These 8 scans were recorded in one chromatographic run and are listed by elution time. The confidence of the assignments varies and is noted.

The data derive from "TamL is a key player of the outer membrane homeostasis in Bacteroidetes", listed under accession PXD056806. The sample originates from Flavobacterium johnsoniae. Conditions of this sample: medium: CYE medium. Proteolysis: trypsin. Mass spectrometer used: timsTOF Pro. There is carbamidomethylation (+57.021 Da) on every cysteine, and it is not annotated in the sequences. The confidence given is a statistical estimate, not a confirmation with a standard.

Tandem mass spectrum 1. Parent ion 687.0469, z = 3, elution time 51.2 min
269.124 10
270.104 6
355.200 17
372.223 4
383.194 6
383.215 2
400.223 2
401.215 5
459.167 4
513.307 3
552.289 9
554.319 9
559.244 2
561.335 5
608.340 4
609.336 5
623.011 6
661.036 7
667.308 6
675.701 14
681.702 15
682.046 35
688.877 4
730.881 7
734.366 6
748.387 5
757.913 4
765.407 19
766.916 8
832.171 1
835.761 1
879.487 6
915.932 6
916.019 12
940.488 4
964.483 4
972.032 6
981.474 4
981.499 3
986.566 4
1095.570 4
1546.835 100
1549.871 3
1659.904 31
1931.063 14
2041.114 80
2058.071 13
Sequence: QTGILPNSELRKNNFSLK
Match confidence: strong
Peak annotations: y(13) = 1546.84, y(14) = 1659.90, y(13)-NH3++ = 765.41, y(17) = 1931.06, b(3)-H2O = 269.12, b(4)-NH3 = 383.19, b(3)-NH3 = 270.10, b(9) = 940.49, a(4) = 372.22, y(5) = 608.34, b(5) = 513.31, b(4) = 400.22

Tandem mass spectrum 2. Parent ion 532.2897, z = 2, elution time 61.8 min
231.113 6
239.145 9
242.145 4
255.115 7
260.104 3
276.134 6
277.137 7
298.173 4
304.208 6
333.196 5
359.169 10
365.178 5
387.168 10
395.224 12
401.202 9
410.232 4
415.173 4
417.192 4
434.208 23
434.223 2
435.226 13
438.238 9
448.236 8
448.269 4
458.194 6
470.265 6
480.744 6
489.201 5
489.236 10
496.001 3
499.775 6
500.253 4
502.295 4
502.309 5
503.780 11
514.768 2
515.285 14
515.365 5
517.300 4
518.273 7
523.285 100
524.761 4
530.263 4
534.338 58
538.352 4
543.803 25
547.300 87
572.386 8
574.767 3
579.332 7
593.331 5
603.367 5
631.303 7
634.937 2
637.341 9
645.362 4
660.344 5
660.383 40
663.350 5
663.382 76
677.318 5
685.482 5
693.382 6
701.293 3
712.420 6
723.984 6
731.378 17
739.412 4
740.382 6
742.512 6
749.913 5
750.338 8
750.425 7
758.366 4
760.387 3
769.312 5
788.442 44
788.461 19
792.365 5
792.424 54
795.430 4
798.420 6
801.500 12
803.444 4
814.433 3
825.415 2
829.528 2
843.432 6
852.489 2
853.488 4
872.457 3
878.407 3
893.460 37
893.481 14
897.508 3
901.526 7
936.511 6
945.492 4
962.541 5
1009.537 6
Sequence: GLTEEFVLR
Match confidence: strong
Peak annotations: precursor-H2O++ = 523.29, y(5) = 663.38, y(4) = 534.34, y(6) = 792.42, y(7) = 893.48, y(8)++ = 503.78, b(4) = 401.20, y(7)-H2O++ = 438.24, b(6) = 677.32, b(7)-H2O = 758.37, y(5)-H2O = 645.36

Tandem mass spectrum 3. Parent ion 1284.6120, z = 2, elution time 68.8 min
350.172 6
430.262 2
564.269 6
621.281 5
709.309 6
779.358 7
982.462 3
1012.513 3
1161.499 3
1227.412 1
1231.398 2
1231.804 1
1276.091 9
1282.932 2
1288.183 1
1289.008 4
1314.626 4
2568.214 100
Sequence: ITGSVYYLDTSNSFQIASGSQDSK
Match confidence: weak
Peak annotations: precursor = 2568.21, precursor-NH3++ = 1276.09, y(8) = 779.36, y(5) = 564.27, internal SVY = 350.17, y(6) = 621.28, b(12) = 1314.63, b(9) = 1012.51

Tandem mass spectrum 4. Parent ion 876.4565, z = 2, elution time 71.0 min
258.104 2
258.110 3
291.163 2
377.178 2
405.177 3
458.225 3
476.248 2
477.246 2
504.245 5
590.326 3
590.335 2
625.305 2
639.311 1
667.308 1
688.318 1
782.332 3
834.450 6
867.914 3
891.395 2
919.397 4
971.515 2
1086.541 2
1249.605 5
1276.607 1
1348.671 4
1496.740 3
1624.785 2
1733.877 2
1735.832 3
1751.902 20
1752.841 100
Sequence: TDTIQEVYDKVIAEK
Match confidence: weak
Peak annotations: precursor = 1751.90, b(6) = 688.32
Likely also present: AGEFVYDHPFLWGSK [z=2] - b(3) = 258.11, b(4) = 405.18, y(4) = 477.25, b(5) = 504.25, y(5) = 590.33, b(6) = 667.31, b(7) = 782.33, y(7) = 834.45, b(8) = 919.40, y(8) = 971.52, y(9) = 1086.54, y(10) = 1249.61, b(11) = 1276.61, y(11) = 1348.67, y(13) = 1624.79

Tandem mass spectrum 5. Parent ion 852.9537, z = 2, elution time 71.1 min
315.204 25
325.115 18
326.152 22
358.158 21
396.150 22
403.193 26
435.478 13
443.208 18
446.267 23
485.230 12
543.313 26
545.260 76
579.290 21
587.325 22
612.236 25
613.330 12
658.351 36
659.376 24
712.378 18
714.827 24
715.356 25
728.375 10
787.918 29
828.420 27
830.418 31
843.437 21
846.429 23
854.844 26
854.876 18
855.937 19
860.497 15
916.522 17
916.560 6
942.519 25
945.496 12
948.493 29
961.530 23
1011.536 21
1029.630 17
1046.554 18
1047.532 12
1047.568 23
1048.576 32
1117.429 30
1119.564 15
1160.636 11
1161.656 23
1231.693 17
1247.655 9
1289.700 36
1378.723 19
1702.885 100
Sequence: SDLTGAISTVTADNLVK
Match confidence: strong
Peak annotations: b(6) = 545.26, b(7) = 658.35, b(9)-H2O = 828.42, y(9)-H2O = 942.52, y(6) = 659.38, b(9) = 846.43, y(10) = 1047.57, b(11) = 1046.55, y(12) = 1231.69, b(10) = 945.50, y(11) = 1160.64

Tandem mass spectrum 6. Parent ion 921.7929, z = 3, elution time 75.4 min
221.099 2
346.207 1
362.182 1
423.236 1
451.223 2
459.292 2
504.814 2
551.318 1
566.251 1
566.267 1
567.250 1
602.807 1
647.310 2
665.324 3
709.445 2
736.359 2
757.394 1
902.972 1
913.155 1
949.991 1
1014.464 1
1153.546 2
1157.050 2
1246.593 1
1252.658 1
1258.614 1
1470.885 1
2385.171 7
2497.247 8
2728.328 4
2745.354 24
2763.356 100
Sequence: EHLADVAESQGINFEDDALHIIAQK
Match confidence: strong
Peak annotations: precursor = 2763.36, y(23) = 2497.25, b(6) = 665.32, b(6)-H2O = 647.31, y(4) = 459.29, y(21)++ = 1157.05, y(6) = 709.45, b(7) = 736.36, b(4) = 451.22, b(3)-H2O = 362.18, b(5) = 566.25, a(4) = 423.24, y(11) = 1252.66, y(3) = 346.21, y(13)++ = 757.39, y(17)++ = 949.99

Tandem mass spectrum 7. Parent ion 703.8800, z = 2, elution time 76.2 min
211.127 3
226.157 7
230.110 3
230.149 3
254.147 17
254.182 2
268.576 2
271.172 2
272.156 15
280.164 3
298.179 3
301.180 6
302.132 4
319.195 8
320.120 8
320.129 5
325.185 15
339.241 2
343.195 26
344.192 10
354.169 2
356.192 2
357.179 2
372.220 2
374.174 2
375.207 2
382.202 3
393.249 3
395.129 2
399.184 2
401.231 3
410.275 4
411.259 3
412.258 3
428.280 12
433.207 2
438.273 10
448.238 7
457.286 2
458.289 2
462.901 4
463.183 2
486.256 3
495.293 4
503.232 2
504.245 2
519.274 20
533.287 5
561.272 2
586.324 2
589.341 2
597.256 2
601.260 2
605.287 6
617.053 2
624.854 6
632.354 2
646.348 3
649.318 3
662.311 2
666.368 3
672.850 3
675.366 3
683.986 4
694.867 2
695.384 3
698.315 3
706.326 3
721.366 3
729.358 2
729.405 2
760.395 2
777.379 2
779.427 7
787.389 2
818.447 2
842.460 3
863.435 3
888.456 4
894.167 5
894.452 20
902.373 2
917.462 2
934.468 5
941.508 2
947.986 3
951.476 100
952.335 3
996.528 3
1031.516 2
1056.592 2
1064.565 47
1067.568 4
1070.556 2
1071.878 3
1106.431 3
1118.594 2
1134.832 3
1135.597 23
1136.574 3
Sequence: GTIALGDFIAEATK
Match confidence: very strong
Peak annotations: y(9) = 951.48, y(10) = 1064.57, b(4) = 343.20, y(11) = 1135.60, y(8) = 894.45, y(5) = 519.27, b(3)-H2O = 254.15, b(4)-H2O = 325.19, b(3) = 272.16, b(5)-H2O = 438.27, y(3) = 319.20, internal GDF = 320.12, y(4) = 448.24, y(7) = 779.43, b(6)-H2O = 495.29, internal EAT = 302.13, y(13)++ = 675.37, y(2)-H2O = 230.15, y(13)-H2O++ = 666.37, internal LGDF = 433.21, precursor-H2O++ = 694.87, b(10)-H2O = 941.51, b(11)-H2O = 1070.56, y(6) = 632.35

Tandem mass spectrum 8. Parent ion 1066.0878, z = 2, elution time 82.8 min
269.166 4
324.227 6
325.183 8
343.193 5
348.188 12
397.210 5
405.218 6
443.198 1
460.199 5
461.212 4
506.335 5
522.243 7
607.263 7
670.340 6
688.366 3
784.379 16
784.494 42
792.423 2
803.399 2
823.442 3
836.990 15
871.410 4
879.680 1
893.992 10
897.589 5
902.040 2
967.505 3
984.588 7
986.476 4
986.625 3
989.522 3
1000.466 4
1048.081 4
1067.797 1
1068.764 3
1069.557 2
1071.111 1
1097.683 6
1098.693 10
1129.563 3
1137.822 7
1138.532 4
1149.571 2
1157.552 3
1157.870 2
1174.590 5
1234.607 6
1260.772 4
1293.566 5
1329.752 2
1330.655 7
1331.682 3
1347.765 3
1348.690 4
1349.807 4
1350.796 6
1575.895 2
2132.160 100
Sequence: SSGLDPLNSYLSIPILINSK
Match confidence: strong
Peak annotations: y(7) = 784.49, b(8) = 784.38, y(3) = 348.19, y(16)++ = 893.99, internal PLN = 325.18, b(13)-NH3 = 1330.66, b(7) = 670.34, b(12) = 1234.61, internal IPI = 324.23, y(10) = 1097.68, b(5) = 460.20, y(8) = 897.59, y(11) = 1260.77, b(9) = 871.41, internal PLNSYL = 688.37, b(11)-H2O = 1129.56, y(12) = 1347.77, y(12)-H2O = 1329.75